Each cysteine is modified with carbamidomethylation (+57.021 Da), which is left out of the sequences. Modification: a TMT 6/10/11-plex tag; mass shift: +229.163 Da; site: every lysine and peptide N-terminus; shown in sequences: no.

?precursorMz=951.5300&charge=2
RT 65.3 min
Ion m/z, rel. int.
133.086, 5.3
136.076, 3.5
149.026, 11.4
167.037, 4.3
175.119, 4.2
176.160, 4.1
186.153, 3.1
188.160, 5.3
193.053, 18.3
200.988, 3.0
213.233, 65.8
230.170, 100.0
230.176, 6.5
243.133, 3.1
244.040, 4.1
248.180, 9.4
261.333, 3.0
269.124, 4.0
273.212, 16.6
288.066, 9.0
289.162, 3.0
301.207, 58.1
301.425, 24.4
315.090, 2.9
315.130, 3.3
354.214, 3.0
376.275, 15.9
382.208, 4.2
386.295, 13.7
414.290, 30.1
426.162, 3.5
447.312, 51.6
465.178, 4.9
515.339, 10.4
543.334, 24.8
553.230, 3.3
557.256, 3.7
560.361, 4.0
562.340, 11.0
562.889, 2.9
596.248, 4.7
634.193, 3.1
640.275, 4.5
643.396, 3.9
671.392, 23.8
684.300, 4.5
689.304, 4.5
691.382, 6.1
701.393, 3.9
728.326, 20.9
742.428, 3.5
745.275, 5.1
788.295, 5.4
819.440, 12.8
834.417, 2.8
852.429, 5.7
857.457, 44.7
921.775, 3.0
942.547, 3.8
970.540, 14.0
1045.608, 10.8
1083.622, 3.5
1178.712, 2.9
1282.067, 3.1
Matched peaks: {"y1": 376.275, "y2": 447.312, "y3": 562.340, "y4": 691.382, "y5": 819.440, "y7": 1045.608, "b1": 301.207, "b2": 414.290, "b3": 543.334, "b4": 671.392, "b5": 742.428, "b6": 857.457, "b7": 970.540, "b8": 1083.622, "a1": 273.212, "a2": 386.295, "a3": 515.339, "a4": 643.396, "a7": 942.547, "int(IE)": 243.133, "int(QAD)": 315.130, "whole tag": 230.170}
Ranked matches:
- AIEQADLLQEDAK, probability 99%
Molecular formula: C77[13C]8H142N18[15N]2O28
Error: -3.0 ppm
Organism: Mus musculus
Order not shown by the fragments: none

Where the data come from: Taxonomy: Mus musculus. Experimental condition: run type: fraction series; material: hippocampus; time: 12 months of age; extract: RIPA-insoluble fraction (8 M urea, 2% SDS); tmt mix: wild type and N40K transgenic; fraction: 28. Digestion was done with trypsin. Fragmentation: HCD; instrument: Q Exactive HF.